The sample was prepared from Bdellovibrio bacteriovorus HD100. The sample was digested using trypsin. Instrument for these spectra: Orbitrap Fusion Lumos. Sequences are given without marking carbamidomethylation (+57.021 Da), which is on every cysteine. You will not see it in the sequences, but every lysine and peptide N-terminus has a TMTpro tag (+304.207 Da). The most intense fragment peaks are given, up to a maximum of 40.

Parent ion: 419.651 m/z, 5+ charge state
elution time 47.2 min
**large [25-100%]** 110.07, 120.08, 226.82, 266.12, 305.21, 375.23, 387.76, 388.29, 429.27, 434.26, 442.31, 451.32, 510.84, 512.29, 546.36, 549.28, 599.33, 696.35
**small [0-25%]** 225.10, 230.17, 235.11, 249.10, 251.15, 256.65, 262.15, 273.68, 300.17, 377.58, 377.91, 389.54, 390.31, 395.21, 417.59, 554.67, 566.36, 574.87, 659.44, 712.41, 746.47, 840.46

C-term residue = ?
The residue is lysine (K).

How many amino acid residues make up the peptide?
9 residues in total.

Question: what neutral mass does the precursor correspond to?
2093.219 Da, found by subtracting 1.00728 from the m/z and multiplying the difference by 5.

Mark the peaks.
451.32 y1; 442.31 y2²⁺; 510.84 y3²⁺; 574.87 y4²⁺; 429.27 y5³⁺; 434.26 b1; 549.28 b2; 696.35 b3; 566.36 y4-NH3²⁺; 110.07 imm. H; 120.08 imm. F; 305.21 tag ion

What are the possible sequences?
EDFLHQHKK
Estimated confidence: 99%
Looks chimeric with: IQISHISR/3 at m/z 419.93, with 262.15 y2; 375.23 y3; 512.29 y4; 546.36 b2; 599.33 y5; 659.44 b3; 712.41 y6; 746.47 b4